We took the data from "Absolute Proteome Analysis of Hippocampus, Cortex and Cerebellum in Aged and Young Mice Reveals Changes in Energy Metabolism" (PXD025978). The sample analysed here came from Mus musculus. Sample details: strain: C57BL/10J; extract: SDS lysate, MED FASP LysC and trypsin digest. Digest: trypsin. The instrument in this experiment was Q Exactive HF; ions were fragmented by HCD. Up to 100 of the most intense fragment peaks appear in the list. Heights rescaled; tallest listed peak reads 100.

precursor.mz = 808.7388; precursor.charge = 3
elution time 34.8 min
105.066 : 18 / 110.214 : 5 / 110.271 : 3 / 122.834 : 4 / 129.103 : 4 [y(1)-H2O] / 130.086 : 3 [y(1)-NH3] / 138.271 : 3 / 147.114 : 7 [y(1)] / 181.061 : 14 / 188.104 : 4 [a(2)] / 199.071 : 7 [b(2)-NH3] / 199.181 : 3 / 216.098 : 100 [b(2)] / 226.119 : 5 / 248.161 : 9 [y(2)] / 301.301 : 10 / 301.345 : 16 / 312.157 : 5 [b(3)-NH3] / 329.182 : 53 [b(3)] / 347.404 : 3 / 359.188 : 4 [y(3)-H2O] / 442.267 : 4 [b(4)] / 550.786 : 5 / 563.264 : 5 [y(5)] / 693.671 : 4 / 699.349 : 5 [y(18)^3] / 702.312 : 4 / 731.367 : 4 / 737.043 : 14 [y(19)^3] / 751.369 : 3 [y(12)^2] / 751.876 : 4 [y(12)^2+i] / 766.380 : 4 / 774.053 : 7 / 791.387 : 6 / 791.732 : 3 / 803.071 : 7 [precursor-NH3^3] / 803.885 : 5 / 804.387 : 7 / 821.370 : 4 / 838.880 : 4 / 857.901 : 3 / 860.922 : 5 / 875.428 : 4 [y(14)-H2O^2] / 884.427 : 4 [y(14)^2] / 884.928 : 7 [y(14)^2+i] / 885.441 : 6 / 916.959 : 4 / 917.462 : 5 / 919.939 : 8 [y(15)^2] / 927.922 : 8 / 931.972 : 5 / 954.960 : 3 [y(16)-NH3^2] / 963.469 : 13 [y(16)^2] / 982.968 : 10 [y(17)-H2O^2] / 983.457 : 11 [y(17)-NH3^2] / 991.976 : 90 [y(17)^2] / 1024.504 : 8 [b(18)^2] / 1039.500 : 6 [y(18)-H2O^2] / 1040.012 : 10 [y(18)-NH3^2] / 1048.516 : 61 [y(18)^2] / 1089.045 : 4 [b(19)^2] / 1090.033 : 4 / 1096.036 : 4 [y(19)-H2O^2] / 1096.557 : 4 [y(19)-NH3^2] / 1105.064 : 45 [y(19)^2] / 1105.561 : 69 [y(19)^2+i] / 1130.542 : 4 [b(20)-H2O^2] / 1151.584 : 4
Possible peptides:
1. SQLLGSAHEVQRFHRDADETK	99%
PTMs: none
Chemical formula: C102H162N34O35
Calculated mass: 2423.1942 Da
Backbone bonds with an ion: 11 of 20
Protein: Spectrin alpha chain, non-erythrocytic 1 (Sptan1, P16546)
Location: 1226-1246
Stretches of unproven order: S1-Q2, H8-E9, V10-D16, A17-D18